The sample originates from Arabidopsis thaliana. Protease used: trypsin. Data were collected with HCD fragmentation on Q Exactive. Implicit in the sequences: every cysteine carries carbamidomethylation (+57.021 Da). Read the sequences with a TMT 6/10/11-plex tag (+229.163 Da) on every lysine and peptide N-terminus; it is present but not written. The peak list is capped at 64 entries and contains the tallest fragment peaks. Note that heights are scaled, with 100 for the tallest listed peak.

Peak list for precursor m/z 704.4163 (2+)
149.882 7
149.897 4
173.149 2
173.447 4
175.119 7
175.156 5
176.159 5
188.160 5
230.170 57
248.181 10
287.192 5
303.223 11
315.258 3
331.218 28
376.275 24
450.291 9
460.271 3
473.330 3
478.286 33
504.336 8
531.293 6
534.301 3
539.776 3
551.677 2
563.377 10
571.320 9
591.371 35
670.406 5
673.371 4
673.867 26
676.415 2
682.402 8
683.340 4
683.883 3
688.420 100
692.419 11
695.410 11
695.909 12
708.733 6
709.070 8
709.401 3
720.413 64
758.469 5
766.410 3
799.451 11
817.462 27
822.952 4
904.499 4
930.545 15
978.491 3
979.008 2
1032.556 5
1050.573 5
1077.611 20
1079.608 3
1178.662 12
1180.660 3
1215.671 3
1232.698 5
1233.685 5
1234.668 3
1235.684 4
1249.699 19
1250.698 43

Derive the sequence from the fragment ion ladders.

Precursor record: m/z 704.4163 | charge 2+ | neutral mass 1406.818 Da.

y series, C-terminal residue first, counted from water plus a proton (19.018):
y1 376.275: +357.257 = K(+229.16)
y2 504.336: +128.061 = Q
y4 688.420: +184.084 = a gap that could be P + S
y6 930.545: +242.125 = a gap that could be E + L/I
y7 1077.611: +147.066 = F
Remainder from the last y ion to MH+: 330.21 = T with the terminal +229.16

Take a proton (1.007) as the start and read the b series from the N-terminus:
b1 331.218: +330.211 = T with the terminal +229.16
b2 478.286: +147.068 = F
b3 591.371: +113.085 = L/I
b4 720.413: +129.042 = E
b5 817.462: +97.049 = P
b6 904.499: +87.037 = S
b7 1032.556: +128.057 = Q
From the final b ion to the full peptide (MH+, water subtracted): 357.26 = K(+229.16)

We match the spectrum to TFIEPSQK, calculated mass 1406.818 Da. These steps cannot tell L from I.

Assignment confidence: 0.99
Interpreted peaks:
376.28 → y1
504.34 → y2
688.42 → y4
930.55 → y6
1077.61 → y7
331.22 → b1
478.29 → b2
591.37 → b3
720.41 → b4
817.46 → b5
904.50 → b6
1032.56 → b7
670.41 → y4-H2O
460.27 → b2-H2O
799.45 → b5-H2O
303.22 → a1
450.29 → a2
563.38 → a3
692.42 → a4
695.41 → precursor-H2O++
695.91 → precursor-NH3++
230.17 → whole tag